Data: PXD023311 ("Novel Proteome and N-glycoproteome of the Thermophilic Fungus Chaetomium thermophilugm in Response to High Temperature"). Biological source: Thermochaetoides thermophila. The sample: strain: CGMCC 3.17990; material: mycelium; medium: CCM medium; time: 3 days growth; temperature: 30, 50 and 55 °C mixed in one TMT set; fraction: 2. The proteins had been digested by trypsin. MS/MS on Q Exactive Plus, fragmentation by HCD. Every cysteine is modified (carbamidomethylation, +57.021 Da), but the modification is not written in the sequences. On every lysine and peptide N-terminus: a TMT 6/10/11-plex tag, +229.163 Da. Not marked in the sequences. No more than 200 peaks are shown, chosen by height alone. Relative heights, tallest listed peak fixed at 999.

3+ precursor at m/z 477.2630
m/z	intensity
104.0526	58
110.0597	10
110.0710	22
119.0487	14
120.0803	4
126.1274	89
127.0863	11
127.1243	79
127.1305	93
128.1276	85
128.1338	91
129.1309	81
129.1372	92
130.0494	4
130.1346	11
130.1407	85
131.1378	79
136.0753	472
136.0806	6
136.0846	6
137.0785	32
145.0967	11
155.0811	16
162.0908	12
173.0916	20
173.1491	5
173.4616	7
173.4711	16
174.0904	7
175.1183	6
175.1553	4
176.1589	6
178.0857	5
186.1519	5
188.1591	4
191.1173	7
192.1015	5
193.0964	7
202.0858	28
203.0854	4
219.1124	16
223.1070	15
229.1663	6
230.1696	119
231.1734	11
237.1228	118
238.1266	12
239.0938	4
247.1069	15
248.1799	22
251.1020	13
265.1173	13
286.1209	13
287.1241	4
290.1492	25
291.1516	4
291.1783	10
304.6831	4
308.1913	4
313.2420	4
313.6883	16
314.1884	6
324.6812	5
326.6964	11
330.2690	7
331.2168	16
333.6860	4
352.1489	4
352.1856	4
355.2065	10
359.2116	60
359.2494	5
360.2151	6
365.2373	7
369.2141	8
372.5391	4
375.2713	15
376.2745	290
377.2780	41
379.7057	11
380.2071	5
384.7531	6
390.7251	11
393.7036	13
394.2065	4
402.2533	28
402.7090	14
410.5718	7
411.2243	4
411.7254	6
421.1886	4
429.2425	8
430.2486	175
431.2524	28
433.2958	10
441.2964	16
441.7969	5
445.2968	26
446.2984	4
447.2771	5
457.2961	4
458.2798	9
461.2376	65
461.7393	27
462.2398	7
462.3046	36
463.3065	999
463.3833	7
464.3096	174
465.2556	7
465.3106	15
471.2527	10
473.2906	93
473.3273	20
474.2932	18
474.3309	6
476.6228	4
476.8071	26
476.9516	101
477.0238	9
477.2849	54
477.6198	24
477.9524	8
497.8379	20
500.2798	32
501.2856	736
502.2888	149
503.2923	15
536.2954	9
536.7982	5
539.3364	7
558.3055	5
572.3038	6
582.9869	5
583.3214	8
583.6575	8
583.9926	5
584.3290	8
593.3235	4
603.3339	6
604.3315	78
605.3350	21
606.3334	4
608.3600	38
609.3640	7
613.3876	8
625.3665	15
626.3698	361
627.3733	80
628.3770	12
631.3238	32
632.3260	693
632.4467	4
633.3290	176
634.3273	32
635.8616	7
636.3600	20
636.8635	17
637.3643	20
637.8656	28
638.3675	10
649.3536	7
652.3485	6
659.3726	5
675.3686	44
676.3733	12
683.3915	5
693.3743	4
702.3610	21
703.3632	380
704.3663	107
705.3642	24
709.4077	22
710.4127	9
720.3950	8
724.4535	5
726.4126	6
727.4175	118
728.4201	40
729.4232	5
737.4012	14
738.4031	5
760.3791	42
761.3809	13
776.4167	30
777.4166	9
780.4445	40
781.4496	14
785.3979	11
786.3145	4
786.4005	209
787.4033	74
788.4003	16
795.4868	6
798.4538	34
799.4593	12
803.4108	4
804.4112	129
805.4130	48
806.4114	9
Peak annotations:
376.27 y1 +K
463.31 y2 +S
626.37 y3 +Y
313.69 y3 2+
727.42 y4 +T
798.45 y5 +A
465.26 y6 2+ +M
359.21 b1 +E
430.25 b2 +A
501.29 b3 +A
632.33 b4 +M
703.36 b5 +A
804.41 b6 +T
359.25 y1-NH3
445.30 y2-H2O
608.36 y3-H2O
304.68 y3-H2O 2+
709.41 y4-H2O
355.21 y4-H2O 2+
780.44 y5-H2O
390.73 y5-H2O 2+
786.40 b6-H2O
331.22 a1
402.25 a2
473.29 a3
604.33 a4
675.37 a5
776.42 a6
145.10 AT-CO internal
155.08 AT-H2O internal
173.09 AT internal
203.09 AM internal
223.11 YS-CO internal
237.12 TY-CO internal
247.11 TY-H2O internal
251.10 YS internal
265.12 TY internal
352.15 TYS internal
104.05 M immonium
136.08 Y immonium
230.17 cleaved tag
126.13 tag reporter
127.12 tag reporter
127.13 tag reporter
128.13 tag reporter
128.13 tag reporter
129.13 tag reporter
129.14 tag reporter
130.13 tag reporter
130.14 tag reporter
131.14 tag reporter
137.08 Y immonium M+1
231.17 cleaved tag M+1
238.13 TY-CO internal M+1
314.19 y3 2+ M+1
360.22 b1 M+1
377.28 y1 M+1
431.25 b2 M+1
446.30 y2-H2O M+1
464.31 y2 M+1
465.31 y2 M+2
474.29 a3 M+1
502.29 b3 M+1
503.29 b3 M+2
605.34 a4 M+1
606.33 a4 M+2
609.36 y3-H2O M+1
627.37 y3 M+1
628.38 y3 M+2
633.33 b4 M+1
634.33 b4 M+2
676.37 a5 M+1
704.37 b5 M+1
705.36 b5 M+2
710.41 y4-H2O M+1
728.42 y4 M+1
729.42 y4 M+2
777.42 a6 M+1
781.45 y5-H2O M+1
787.40 b6-H2O M+1
788.40 b6-H2O M+2
799.46 y5 M+1
805.41 b6 M+1
806.41 b6 M+2
Likeliest peptide: EAAMATYSK
Conf.: 99%
Mods: only the fixed ones | Molecular formula: C57[13C]8H106N12[15N]2O19S | Protein: Dihydrolipoamide dehydrogenase (CTHT_0048590, G0SB20) | Protein positions: 492-500